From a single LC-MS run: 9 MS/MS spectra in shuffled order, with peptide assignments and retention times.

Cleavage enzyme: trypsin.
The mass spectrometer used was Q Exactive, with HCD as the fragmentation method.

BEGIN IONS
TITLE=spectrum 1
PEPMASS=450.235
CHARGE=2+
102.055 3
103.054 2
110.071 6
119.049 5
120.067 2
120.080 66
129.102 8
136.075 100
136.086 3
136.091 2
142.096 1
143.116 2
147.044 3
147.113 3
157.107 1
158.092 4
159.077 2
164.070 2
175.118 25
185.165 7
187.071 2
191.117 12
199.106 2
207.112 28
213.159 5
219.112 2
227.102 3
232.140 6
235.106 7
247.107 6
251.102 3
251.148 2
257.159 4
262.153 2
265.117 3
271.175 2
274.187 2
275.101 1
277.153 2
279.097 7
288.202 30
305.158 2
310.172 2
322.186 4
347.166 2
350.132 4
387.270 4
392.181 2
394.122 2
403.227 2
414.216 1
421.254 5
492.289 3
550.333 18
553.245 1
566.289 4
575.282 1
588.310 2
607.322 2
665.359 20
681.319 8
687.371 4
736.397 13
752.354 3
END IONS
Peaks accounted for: {"imm. Y": 136.075, "y_1-H2O": 157.107, "y_1-NH3": 158.092, "int(AD-CO)": 159.077, "y_1": 175.118, "int(LV-CO)": 185.165, "int(AD)": 187.071, "a_2": 207.112, "int(LV)": 213.159, "b_2": 235.106, "int(DY-CO)": 251.102, "y_2-NH3": 257.159, "y_2": 274.187, "int(YL)": 277.153, "int(DY)": 279.097, "b_3": 350.132, "y_3": 387.270, "int(DYL)": 392.181, "y_4": 550.333, "y_5": 665.359, "y_6": 736.397}
Possible sequences:
  YADYLVR [0.99]
RT (min): 53.0

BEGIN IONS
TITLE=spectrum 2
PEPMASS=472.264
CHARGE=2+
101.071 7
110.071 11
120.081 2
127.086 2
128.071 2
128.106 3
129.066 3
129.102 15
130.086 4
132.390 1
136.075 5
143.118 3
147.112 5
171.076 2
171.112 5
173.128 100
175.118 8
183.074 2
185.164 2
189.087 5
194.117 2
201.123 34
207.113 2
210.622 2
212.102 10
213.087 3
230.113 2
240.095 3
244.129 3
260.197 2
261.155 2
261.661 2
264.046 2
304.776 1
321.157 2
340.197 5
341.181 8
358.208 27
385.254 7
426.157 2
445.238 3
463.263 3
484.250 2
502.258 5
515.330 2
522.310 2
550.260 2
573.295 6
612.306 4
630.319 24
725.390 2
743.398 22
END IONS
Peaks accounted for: {"int(GA-CO)": 101.071, "int(GA)": 129.066, "y_1-H2O": 129.102, "y_1-NH3": 130.086, "int(IG-CO)": 143.118, "y_1": 147.112, "int(IG)": 171.112, "a_2": 173.128, "b_2": 201.123, "int(PN)": 212.102, "y_2-NH3": 244.129, "y_2": 261.155, "y_3-H2O": 340.197, "y_3-NH3": 341.181, "y_3": 358.208, "y_4": 445.238, "y_5-H2O": 484.250, "y_5": 502.258, "y_6": 573.295, "y_7-H2O": 612.306, "y_7": 630.319, "y_8-H2O": 725.390, "y_8": 743.398}
Possible sequences:
  TVIGAGSPNK [0.99]
RT (min): 16.2

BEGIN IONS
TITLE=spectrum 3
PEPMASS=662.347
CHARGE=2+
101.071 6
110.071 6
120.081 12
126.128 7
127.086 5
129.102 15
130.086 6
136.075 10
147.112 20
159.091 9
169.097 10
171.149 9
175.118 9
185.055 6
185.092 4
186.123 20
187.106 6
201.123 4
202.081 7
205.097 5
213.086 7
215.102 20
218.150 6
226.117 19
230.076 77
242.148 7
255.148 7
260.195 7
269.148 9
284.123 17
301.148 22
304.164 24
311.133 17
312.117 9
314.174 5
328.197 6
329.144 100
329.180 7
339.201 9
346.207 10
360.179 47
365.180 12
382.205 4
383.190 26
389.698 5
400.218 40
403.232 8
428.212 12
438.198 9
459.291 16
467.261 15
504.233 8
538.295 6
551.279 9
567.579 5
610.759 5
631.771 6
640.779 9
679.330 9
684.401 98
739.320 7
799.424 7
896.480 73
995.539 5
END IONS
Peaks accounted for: {"imm. Q": 101.071, "y_1-H2O": 129.102, "y_1-NH3": 130.086, "y_1": 147.112, "int(PD-CO)": 185.092, "a_2": 187.106, "y_2-NH3": 201.123, "int(DN-CO)": 202.081, "int(PD)": 213.086, "b_2": 215.102, "y_2": 218.150, "int(PQ)": 226.117, "int(DN)": 230.076, "int(QL)": 242.148, "a_3": 301.148, "b_3-H2O": 311.133, "b_3-NH3": 312.117, "y_3-H2O": 328.197, "b_3": 329.144, "y_3-NH3": 329.180, "int(PQL)": 339.201, "y_3": 346.207, "y_7²⁺": 400.218, "b_4": 428.212, "int(PDPQ)": 438.198, "y_4": 459.291, "int(PQLQ)": 467.261, "int(PQLQA)": 538.295, "int(PDPQL)": 551.279, "y_6": 684.401, "y_7": 799.424, "y_8": 896.480, "y_9": 995.539}
Possible sequences:
  VDNVPDPQLQAK [0.99]
RT (min): 49.6

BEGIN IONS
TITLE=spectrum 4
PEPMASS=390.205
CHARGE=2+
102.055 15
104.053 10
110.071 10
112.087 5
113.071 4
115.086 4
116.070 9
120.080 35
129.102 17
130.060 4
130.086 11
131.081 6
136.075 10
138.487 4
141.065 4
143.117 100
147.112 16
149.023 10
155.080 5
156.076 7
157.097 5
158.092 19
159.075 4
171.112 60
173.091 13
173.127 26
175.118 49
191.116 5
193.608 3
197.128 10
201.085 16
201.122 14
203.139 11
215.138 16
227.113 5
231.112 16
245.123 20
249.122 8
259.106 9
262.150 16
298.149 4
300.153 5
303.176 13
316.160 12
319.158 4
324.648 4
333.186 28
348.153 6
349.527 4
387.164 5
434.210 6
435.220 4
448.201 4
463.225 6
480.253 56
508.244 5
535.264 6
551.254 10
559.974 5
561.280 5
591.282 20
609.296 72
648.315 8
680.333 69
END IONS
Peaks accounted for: {"imm. E": 102.055, "imm. R-NH3": 112.087, "imm. F": 120.080, "int(AS-CO)": 131.081, "int(AS-H2O)": 141.065, "a_2": 143.117, "y_1-NH3": 158.092, "int(AS)": 159.075, "b_2": 171.112, "int(AE-CO)": 173.091, "y_1": 175.118, "int(AE)": 201.085, "y_2-NH3": 245.123, "y_2": 262.150, "b_3": 300.153, "y_3-NH3": 316.160, "y_3": 333.186, "int(AEF)": 348.153, "y_4-NH3": 463.225, "y_4": 480.253, "y_5-H2O": 591.282, "y_5": 609.296, "y_6": 680.333}
Possible sequences:
  VAEFASR [0.99]
RT (min): 19.8

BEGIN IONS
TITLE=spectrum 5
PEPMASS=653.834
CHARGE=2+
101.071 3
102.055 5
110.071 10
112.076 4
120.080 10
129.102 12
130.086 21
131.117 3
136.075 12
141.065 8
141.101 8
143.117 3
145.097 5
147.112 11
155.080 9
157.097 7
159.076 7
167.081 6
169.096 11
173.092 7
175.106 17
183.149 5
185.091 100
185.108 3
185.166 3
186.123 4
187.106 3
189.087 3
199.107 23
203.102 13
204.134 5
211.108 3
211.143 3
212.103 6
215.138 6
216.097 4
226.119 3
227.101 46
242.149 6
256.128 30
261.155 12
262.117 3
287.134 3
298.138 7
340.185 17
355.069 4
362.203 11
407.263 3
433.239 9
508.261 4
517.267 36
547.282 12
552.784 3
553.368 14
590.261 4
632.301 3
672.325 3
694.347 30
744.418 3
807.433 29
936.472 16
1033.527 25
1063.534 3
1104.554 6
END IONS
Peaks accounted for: {"imm. E": 102.055, "imm. F": 120.080, "y_1-H2O": 129.102, "y_1-NH3": 130.086, "int(TG-H2O)": 141.065, "int(AP-CO)": 141.101, "int(TA-CO)": 145.097, "y_1": 147.112, "int(TA-H2O)": 155.080, "int(TG)": 159.076, "int(AP)": 169.096, "int(TA)": 173.092, "a_2": 175.106, "b_2-H2O": 185.091, "y_2-H2O": 186.123, "y_2-NH3": 187.106, "int(PE-CO)": 199.107, "b_2": 203.102, "y_2": 204.134, "int(TGG)": 216.097, "int(PE)": 227.101, "b_3-H2O": 256.128, "y_3": 261.155, "int(FN)": 262.117, "int(NAT)": 287.134, "int(APE)": 298.138, "int(PEI)": 340.185, "y_4": 362.203, "y_5": 433.239, "y_10-H2O²⁺": 508.261, "y_10²⁺": 517.267, "y_6": 547.282, "y_11²⁺": 552.784, "y_7": 694.347, "y_8": 807.433, "y_9": 936.472, "y_10": 1033.527, "y_11": 1104.554}
Possible sequences:
  TTAPEIFNATGGK [0.99]
RT (min): 62.8

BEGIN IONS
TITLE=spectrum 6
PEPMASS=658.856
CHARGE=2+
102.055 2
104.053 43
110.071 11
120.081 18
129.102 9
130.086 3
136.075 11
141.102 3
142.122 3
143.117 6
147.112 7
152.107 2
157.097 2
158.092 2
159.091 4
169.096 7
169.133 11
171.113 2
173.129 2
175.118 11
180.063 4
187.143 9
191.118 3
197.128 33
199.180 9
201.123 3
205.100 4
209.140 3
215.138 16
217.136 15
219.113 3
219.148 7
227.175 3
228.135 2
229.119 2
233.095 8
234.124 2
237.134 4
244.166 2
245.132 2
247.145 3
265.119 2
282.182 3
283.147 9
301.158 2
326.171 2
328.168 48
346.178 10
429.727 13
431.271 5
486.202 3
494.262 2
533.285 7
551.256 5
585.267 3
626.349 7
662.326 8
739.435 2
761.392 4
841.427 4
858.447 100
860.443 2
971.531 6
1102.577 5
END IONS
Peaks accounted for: {"imm. E": 102.055, "imm. M": 104.053, "y_1-NH3": 158.092, "y_1": 175.118, "a_2": 187.143, "b_2-H2O": 197.128, "int(VE-CO)": 201.123, "int(TM-CO)": 205.100, "b_2": 215.138, "int(MI-CO)": 217.136, "int(VE)": 229.119, "int(TM)": 233.095, "int(MI)": 245.132, "int(PVE)": 326.171, "b_3-H2O": 328.168, "b_3": 346.178, "y_7²⁺": 429.727, "int(PVEC(cam))": 486.202, "y_4": 533.285, "int(PVEC(cam)V)": 585.267, "y_5": 662.326, "y_6": 761.392, "y_7-NH3": 841.427, "y_7": 858.447, "y_8": 971.531, "y_9": 1102.577}
Possible sequences:
  LTMIPVEC(cam)VVR [0.99]
RT (min): 100.0

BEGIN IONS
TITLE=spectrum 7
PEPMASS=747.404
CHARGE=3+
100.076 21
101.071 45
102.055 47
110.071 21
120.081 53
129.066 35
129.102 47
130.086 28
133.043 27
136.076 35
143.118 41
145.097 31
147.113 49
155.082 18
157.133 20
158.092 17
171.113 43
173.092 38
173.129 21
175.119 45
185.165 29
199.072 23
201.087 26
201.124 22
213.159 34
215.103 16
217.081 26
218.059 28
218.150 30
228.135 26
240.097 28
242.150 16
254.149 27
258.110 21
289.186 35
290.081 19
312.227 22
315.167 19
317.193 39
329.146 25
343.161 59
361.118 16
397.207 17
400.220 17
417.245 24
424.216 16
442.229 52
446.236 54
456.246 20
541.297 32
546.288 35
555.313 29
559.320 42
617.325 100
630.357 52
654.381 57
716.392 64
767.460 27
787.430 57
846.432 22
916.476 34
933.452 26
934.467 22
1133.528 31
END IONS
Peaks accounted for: {"imm. Q": 101.071, "imm. E": 102.055, "int(AG)": 129.066, "y_1-H2O": 129.102, "y_1-NH3": 130.086, "imm. C(cam)": 133.043, "a_2": 143.118, "y_3²⁺": 145.097, "y_1": 147.113, "b_2": 171.113, "int(EA-CO)": 173.092, "int(IV-CO)": 185.165, "int(EA)": 201.087, "y_2-NH3": 201.124, "int(IV)": 213.159, "int(GC(cam))": 218.059, "y_2": 218.150, "b_3": 228.135, "int(EQ-H2O)": 240.097, "int(AGL)": 242.150, "int(EQ)": 258.110, "y_3": 289.186, "int(C(cam)E)": 290.081, "int(IVV)": 312.227, "a_4": 315.167, "int(AEQ)": 329.146, "b_4": 343.161, "int(C(cam)EA)": 361.118, "y_4-NH3": 400.220, "y_4": 417.245, "b_5": 456.246, "y_5": 546.288, "b_6": 555.313, "y_6": 617.325, "b_7": 654.381, "y_7": 716.392, "b_8": 767.460, "y_8": 787.430, "y_9": 916.476, "y_11": 1133.528}
Possible sequences:
  IGGDIVVLVAGLGC(cam)EAVAEQAAK [0.99]
RT (min): 167.7

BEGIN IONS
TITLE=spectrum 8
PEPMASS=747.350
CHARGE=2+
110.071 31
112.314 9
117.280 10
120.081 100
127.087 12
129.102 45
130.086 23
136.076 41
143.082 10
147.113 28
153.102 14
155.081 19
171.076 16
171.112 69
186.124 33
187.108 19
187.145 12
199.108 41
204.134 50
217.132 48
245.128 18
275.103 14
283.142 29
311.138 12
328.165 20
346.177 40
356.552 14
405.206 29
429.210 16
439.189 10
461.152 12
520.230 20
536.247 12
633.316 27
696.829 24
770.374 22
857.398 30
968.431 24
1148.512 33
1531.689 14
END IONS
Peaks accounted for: {"imm. H": 110.071, "imm. F": 120.081, "y_1-H2O": 129.102, "y_1-NH3": 130.086, "imm. Y": 136.076, "y_1": 147.113, "a_2": 171.112, "y_2-H2O": 186.124, "y_2-NH3": 187.108, "b_2": 199.108, "y_2": 204.134, "int(PF-CO)": 217.132, "int(PF)": 245.128, "int(FY-CO)": 283.142, "int(FY)": 311.138, "b_3-H2O": 328.165, "b_3": 346.177, "y_4": 405.206, "y_8²⁺": 429.210, "y_5": 520.230, "b_9-H2O²⁺": 536.247, "y_6": 633.316, "y_12²⁺": 696.829, "y_7": 770.374, "y_8": 857.398, "y_9-NH3": 968.431, "y_10": 1148.512}
Possible sequences:
  TPFYQSHIDSNGK [0.99]
RT (min): 40.4

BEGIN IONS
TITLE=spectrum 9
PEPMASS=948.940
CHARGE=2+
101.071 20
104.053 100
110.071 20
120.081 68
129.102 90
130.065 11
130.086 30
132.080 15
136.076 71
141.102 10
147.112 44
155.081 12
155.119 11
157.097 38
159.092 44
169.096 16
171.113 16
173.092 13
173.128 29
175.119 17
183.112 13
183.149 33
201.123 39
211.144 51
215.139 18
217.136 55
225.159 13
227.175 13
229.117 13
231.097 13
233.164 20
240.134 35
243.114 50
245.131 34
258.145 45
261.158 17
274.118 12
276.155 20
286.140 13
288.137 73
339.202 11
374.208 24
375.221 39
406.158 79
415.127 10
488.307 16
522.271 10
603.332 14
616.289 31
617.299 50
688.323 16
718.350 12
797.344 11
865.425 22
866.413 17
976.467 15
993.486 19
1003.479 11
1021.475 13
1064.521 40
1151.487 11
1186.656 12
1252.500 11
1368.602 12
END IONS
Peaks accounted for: {"imm. Q": 101.071, "imm. M": 104.053, "imm. F": 120.081, "a_2": 129.102, "y_1-NH3": 130.086, "y_1": 147.112, "b_2": 157.097, "y_2-H2O": 258.145, "y_2": 276.155, "b_3": 288.137, "y_3": 375.221, "y_4": 488.307, "y_5": 603.332, "y_7": 865.425, "y_8-NH3": 976.467, "y_8": 993.486, "y_9": 1064.521}
Possible sequences:
  GVMLEDGMAQFDDIVEK [0.99]
RT (min): 134.1